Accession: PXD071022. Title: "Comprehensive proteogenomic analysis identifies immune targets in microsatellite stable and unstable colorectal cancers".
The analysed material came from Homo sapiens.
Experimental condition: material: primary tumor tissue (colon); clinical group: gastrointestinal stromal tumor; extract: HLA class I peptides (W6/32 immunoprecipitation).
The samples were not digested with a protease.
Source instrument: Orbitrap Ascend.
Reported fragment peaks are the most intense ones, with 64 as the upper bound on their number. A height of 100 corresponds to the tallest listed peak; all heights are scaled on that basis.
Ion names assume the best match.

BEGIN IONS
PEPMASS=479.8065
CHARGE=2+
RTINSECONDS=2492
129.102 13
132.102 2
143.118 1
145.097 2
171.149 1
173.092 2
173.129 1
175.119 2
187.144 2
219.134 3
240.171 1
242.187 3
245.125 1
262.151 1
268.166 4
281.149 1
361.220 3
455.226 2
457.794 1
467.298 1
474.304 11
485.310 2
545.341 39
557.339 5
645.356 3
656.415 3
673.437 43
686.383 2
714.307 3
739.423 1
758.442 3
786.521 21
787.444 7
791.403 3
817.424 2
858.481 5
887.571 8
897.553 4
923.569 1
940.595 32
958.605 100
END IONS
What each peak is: {"145.097": "a2", "173.092": "b2", "175.119": "y1", "242.187": "int. IK", "245.125": "y2-NH3", "262.151": "y2", "268.166": "b3-H2O", "361.220": "y3", "467.298": "b5-H2O", "474.304": "y4", "485.310": "b5", "545.341": "y5", "656.415": "y6-NH3", "673.437": "y6", "786.521": "y7", "887.571": "y8", "958.605": "precursor"}
Suggested sequence: ATIKALVSR (99%)
Modified residues: none | Explained intensity: 71% | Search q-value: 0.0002 | From protein: Prostaglandin E2 receptor EP3 subtype (PTGER3, P43115) | Neutral mass: 957.598 Da